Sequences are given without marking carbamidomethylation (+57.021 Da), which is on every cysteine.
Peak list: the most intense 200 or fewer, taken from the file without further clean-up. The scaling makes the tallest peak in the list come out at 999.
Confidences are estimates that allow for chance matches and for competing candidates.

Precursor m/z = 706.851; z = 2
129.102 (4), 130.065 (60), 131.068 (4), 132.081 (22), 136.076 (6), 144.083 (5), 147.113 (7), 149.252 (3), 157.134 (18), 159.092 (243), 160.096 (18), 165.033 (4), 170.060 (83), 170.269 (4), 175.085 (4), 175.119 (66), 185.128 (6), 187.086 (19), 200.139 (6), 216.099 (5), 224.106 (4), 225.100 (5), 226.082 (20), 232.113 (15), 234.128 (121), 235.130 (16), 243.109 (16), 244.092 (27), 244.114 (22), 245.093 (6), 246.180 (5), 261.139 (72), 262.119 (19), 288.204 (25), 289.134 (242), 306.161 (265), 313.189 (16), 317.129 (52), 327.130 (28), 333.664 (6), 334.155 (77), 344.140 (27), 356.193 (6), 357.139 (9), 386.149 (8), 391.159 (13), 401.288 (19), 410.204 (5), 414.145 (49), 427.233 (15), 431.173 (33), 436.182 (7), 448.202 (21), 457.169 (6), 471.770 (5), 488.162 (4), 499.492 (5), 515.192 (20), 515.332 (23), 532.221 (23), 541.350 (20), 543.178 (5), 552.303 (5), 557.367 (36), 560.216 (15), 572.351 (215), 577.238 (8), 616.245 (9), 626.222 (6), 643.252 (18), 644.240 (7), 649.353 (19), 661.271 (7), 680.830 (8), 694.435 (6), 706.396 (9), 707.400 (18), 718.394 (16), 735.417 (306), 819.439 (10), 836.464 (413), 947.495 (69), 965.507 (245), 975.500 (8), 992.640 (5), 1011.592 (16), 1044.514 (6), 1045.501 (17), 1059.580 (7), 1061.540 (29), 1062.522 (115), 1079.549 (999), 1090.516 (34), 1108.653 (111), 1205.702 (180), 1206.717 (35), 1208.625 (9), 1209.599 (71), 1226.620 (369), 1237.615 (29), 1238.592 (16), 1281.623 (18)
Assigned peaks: y1 +R 175.119; y2 +I 288.204; y3 +L 401.288; y4 +N 515.332; y5 +G 572.351; y6 +Y 735.417; y7 +T 836.464; y8 +E 965.507; y9 +N 1079.549; y10 +F 1226.620; b2 +WF 334.155; b3 +N 448.202; b4 +E 577.238; b10 1238.592; y6-NH3 718.394; y7-NH3 819.439; y8-H2O 947.495; y9-H2O 1061.540; y9-NH3 1062.522; y10-NH3 1209.599; b3-NH3 431.173; b4-NH3 560.216; a2 306.161; int(NE-CO) 216.099; int(NE-H2O) 226.082; int(NE) 244.092; int(FN) 262.119; int(FNE) 391.159; int(TYGN) 436.182; Imm-Y 136.076; Imm-W 159.092; Imm-W 13C 160.096; int(NE) 13C 245.093
ID: WFNETYGNLIR
Posterior probability: 99%
Modifications: none; Molecular formula: C66H93N17O18; Bonds covered: 10 of 10; Measured neutral mass: 1411.687 Da

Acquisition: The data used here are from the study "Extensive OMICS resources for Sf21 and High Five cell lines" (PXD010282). Species in the dataset: Spodoptera frugiperda and Trichoplusia ni. Conditions of this sample: strain: High Five; material: cells; extract: tryptic peptides, high pH reversed-phase prefractionated; method: MaxQuant Andromeda peak list, HCD FTMS. Proteolytic enzyme: trypsin. Note that fragments of known charge are reported as if singly charged.